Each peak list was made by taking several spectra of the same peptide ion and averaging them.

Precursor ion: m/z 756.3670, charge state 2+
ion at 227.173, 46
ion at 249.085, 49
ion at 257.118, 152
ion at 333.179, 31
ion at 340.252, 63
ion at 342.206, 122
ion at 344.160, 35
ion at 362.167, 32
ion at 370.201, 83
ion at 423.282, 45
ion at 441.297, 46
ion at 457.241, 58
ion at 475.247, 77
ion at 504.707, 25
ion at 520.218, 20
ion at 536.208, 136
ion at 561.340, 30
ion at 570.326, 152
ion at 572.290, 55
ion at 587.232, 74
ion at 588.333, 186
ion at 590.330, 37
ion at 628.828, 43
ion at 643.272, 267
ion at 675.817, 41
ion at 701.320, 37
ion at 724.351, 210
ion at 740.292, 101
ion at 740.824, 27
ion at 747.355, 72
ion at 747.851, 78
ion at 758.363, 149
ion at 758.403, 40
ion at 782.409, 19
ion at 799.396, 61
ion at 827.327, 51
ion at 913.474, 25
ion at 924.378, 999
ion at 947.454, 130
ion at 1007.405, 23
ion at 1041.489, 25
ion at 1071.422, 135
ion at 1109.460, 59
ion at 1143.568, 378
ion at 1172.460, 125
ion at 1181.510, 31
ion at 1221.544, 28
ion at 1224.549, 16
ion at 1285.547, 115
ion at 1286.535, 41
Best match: LILTM[Oxidation]PSSMSMER (prob. 0.99)
Elemental formula: C62H110N16O21S3; Explained intensity: 64%
Ions assigned:
ion at 227.173, 46 "b2"
ion at 249.085, 49 "internal TM[Oxidation]"
ion at 257.118, 152 "n/a"
ion at 333.179, 31 "n/a"
ion at 340.252, 63 "b3"
ion at 342.206, 122 "n/a"
ion at 344.160, 35 "internal LTM[Oxidation]-H2O"
ion at 362.167, 32 "internal LTM[Oxidation]"
ion at 370.201, 83 "n/a"
ion at 423.282, 45 "b4-H2O"
ion at 441.297, 46 "b4"
ion at 457.241, 58 "n/a"
ion at 475.247, 77 "internal ILTM[Oxidation]"
ion at 504.707, 25 "n/a"
ion at 520.218, 20 "n/a"
ion at 536.208, 136 "y9++"
ion at 561.340, 30 "n/a"
ion at 570.326, 152 "b5-H2O"
ion at 572.290, 55 "n/a"
ion at 587.232, 74 "n/a"
ion at 588.333, 186 "b5"
ion at 590.330, 37 "n/a"
ion at 628.828, 43 "n/a"
ion at 643.272, 267 "y11++"
ion at 675.817, 41 "n/a"
ion at 701.320, 37 "n/a"
ion at 724.351, 210 "precursor-CH4SO++"
ion at 740.292, 101 "y6"
ion at 740.824, 27 "n/a"
ion at 747.355, 72 "precursor-H2O++"
ion at 747.851, 78 "precursor-NH3++"
ion at 758.363, 149 "n/a"
ion at 758.403, 40 "n/a"
ion at 782.409, 19 "n/a"
ion at 799.396, 61 "n/a"
ion at 827.327, 51 "y7"
ion at 913.474, 25 "n/a"
ion at 924.378, 999 "y8"
ion at 947.454, 130 "n/a"
ion at 1007.405, 23 "y9-CH4SO"
ion at 1041.489, 25 "n/a"
ion at 1071.422, 135 "y9"
ion at 1109.460, 59 "n/a"
ion at 1143.568, 378 "n/a"
ion at 1172.460, 125 "y10"
ion at 1181.510, 31 "n/a"
ion at 1221.544, 28 "y11-CH4SO"
ion at 1224.549, 16 "n/a"
ion at 1285.547, 115 "y11"
ion at 1286.535, 41 "y11 M+1"

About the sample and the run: This sample is of Zea mays origin. Fragmentation = CID.